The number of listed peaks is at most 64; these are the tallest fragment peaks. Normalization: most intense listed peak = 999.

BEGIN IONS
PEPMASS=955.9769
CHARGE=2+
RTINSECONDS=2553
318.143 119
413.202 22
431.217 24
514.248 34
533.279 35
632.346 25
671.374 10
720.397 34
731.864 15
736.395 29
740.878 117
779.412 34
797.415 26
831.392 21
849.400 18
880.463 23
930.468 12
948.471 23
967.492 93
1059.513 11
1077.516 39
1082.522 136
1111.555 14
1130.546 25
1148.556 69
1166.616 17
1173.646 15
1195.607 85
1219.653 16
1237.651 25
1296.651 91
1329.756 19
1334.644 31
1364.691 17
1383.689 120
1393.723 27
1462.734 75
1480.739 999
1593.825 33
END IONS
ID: STELPSTLDSTFVEAWK
Chance of being right: 99%
Formula: C86H131N19O30; Precursor error: +4.4 ppm; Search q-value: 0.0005; Taxon: Arabidopsis thaliana; Specificity: one end was not made by the enzyme; Order not shown by the fragments: S1-E3, E14-K17
Explained peaks:
- b4-H2O, 413.20
- b4, 431.22
- y4, 533.28
- y5, 632.35
- y13-H2O(2+), 731.86
- y13(2+), 740.88
- y6, 779.41
- y14(2+), 797.42
- y7, 880.46
- y8, 967.49
- y9, 1082.52
- y10, 1195.61
- y11, 1296.65
- y12, 1383.69
- y13-H2O, 1462.73
- y13, 1480.74
- y14, 1593.83

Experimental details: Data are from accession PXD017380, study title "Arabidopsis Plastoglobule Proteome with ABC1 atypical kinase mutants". Sample from Arabidopsis thaliana. The sample: strain: Col-0; time: 2.5 weeks growth; medium: soil, 16 hour photoperiod. enzyme=trypsin. Acquisition instrument: Q Exactive.